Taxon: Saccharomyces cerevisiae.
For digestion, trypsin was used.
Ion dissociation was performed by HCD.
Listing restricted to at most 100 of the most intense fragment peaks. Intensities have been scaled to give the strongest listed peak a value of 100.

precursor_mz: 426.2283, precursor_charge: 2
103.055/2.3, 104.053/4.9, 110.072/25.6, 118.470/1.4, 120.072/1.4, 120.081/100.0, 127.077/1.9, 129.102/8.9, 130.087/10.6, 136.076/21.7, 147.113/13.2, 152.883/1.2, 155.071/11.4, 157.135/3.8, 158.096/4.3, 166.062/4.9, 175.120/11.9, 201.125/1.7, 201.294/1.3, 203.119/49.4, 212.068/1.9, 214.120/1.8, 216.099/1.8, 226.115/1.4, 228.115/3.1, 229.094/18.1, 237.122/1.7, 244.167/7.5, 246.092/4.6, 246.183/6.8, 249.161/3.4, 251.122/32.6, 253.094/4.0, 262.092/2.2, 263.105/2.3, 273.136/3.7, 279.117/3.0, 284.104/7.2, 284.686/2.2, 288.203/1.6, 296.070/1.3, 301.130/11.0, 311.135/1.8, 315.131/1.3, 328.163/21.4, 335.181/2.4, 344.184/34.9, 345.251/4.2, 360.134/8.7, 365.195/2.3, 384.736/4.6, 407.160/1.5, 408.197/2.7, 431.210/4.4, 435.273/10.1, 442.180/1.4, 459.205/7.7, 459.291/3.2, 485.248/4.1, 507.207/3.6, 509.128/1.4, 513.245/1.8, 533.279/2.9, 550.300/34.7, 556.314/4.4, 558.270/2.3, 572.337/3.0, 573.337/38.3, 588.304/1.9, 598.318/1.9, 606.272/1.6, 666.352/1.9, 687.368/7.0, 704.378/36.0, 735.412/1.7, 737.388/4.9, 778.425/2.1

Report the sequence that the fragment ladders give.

Precursor m/z 426.2283 at 2+ works out to 850.442 Da neutral mass.

y ladder (C-terminus first), start = water + proton (19.018):
y1 147.113: +128.095 = K
y2 246.183: +99.070 = V
y3 345.251: +99.068 = V
y4 459.291: +114.040 = N
y5 573.337: +114.046 = N
y6 704.378: +131.041 = M
Delta (MH+ - last y): 147.07 = F

b-ion series, N-terminus onward, starting at 1.007 (a proton):
b2 279.117: +278.110 = a gap that could be D + Y, or F + M
b4 507.207: +228.090 = a gap that could be M + P, or N + N
b5 606.272: +99.065 = V
Interval from the last b ion to the full peptide (MH+ less H2O): 227.17 = a gap that could be K + V

Matched peptide: FMNNVVK. Calculated mass: 850.437 Da.

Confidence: 0.99
Assigned peaks:
120.08: Imm-F
573.34: y5+
704.38: y6+
344.18: y6-NH3++
251.12: a2+
328.16: int. NNV
229.09: int. NN
147.11: y1+
130.09: y1-NH3+
129.10: y1-H2O+
360.13: int. MNN
459.21: int. MNNV
246.18: y2+
104.05: Imm-M
246.09: int. MN
556.31: y5-NH3+
345.25: y3+
507.21: b4+
459.29: y4+
279.12: b2+
214.12: int. NV
606.27: b5+